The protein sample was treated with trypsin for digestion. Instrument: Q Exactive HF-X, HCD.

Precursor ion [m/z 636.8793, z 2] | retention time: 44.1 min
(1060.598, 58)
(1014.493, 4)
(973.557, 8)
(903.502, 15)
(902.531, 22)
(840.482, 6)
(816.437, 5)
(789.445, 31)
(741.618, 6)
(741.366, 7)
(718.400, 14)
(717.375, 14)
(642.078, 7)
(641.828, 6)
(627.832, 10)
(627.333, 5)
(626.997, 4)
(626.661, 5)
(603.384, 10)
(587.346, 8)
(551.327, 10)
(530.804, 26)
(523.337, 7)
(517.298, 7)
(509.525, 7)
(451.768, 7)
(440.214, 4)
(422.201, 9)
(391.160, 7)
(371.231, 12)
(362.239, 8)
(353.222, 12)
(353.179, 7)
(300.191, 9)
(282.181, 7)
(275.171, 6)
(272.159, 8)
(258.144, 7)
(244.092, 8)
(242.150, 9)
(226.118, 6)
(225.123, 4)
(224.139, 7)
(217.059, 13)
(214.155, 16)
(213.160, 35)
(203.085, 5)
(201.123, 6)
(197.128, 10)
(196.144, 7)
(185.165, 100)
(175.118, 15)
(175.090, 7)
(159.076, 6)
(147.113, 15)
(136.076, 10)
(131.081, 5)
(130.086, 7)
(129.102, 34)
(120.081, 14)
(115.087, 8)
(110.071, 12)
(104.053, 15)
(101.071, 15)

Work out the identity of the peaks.
mz,ion
147.113,y1 +K
362.239,y3 +SK
603.384,y5 +LQ
718.400,y6 +D
789.445,y7 +A
902.531,y8 +L
451.768,y8^2+
973.557,y9 +A
1060.598,y10 +S
530.804,y10^2+
587.346,y11^2+ +I
213.160,b2 +VI
300.191,b3 +S
371.231,b4 +A
129.102,y1-H2O
130.086,y1-NH3
282.181,b3-H2O
353.222,b4-H2O
185.165,a2
131.081,internal SA-CO
159.076,internal SA
201.123,internal IS
214.155,internal LQ-CO
242.150,internal LQ
272.159,internal ISA
101.071,immonium Q

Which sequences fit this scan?
VISALADLQSKK, near certain

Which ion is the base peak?
m/z 185.165 corresponds to a2, i.e. the first 2 residues (VI), charge 1+, minus CO.

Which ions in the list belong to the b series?
b2, b3 and b4.

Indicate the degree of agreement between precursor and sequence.
The theoretical value, m/z 636.8797, yields a relative error of -0.7 ppm.